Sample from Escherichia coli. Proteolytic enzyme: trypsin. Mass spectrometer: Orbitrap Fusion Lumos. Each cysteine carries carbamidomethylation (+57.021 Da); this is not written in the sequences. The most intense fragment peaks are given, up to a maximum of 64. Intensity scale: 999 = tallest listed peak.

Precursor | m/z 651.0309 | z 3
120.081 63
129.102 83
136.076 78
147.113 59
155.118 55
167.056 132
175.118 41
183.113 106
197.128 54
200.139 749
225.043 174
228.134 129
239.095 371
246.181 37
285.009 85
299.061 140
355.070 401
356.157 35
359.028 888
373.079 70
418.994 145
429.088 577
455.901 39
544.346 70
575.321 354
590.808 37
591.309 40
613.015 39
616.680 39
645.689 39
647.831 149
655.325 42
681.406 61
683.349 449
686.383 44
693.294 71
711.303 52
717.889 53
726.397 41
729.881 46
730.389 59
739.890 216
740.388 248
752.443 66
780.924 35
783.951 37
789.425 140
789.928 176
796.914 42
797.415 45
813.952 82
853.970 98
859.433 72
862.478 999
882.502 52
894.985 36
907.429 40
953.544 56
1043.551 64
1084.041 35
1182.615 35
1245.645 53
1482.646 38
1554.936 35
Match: NLPFTRLDELAHNALVK
ID confidence: 99%
PTMs: none
Precursor mass error: +1.1 ppm
Cleavages seen: 9 of 16
Protein's organism: Escherichia coli
Peak identities: [(862.48, "y15^2"), (200.14, "a2"), (575.32, "y15^3"), (228.13, "b2"), (853.97, "y15-NH3^2"), (129.10, "y1-H2O"), (813.95, "y14^2"), (544.35, "y5"), (752.44, "y7"), (120.08, "immonium F"), (681.41, "y6"), (147.11, "y1"), (730.39, "internal-PFTRLD"), (797.42, "b14^2 iso1"), (796.91, "b14^2"), (613.02, "y16^3"), (246.18, "y2"), (1182.62, "b10-NH3")]